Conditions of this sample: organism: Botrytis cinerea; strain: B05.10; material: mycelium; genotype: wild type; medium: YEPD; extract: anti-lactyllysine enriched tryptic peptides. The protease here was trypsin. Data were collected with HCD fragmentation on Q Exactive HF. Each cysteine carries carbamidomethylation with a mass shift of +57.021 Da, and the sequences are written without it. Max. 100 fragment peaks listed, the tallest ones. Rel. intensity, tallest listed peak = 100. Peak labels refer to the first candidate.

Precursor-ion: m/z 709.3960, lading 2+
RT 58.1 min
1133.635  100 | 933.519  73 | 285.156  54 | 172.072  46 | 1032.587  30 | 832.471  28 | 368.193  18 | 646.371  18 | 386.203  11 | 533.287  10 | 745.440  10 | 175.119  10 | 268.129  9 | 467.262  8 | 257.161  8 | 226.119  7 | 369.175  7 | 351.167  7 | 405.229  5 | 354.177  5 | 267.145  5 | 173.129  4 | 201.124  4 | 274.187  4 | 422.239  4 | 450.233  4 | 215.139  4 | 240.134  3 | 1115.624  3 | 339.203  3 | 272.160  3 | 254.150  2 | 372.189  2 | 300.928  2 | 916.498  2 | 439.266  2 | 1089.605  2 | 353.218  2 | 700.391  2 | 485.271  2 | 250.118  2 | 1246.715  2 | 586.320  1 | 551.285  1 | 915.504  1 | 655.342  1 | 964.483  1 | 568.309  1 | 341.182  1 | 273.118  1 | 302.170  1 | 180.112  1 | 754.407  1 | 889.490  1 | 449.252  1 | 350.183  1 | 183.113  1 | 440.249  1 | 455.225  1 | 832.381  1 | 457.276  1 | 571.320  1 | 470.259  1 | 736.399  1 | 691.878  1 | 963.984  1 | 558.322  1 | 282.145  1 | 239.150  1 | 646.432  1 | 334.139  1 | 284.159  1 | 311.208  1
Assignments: {"172.072": "b2", "173.129": "int. TV-CO", "175.119": "y1", "183.113": "int. TV-H2O", "201.124": "int. TV", "215.139": "int. IT", "254.150": "int. GIT-H2O", "257.161": "a3", "267.145": "b3-H2O", "268.129": "b3-NH3", "272.160": "int. GIT", "274.187": "y2", "284.159": "int. TVT-H2O", "285.156": "b3", "302.170": "int. TVT", "368.193": "b4-H2O", "369.175": "b4-NH3", "386.203": "b4", "405.229": "y3", "457.276": "a5", "467.262": "y8++", "485.271": "b5", "533.287": "y4", "558.322": "a6", "568.309": "b6-H2O", "586.320": "b6", "646.371": "y5", "655.342": "b7-H2O", "700.391": "precursor-H2O++", "745.440": "y6", "754.407": "b8-H2O", "832.471": "y7", "915.504": "y8-H2O", "916.498": "y8-NH3", "933.519": "y8", "1032.587": "y9", "1115.624": "y10-H2O", "1133.635": "y10", "1246.715": "y11"}
Proposed peptide: NGITVTSVLQMVR (almost certain, 99%)
Elemental formula: C60H108N18O19S | Mass error: +1.1 ppm | Matched intensity: 88% | Bond coverage: 11 of 12 | Precursor neutral mass: 1416.777 Da | Order not shown by the fragments: N1-G2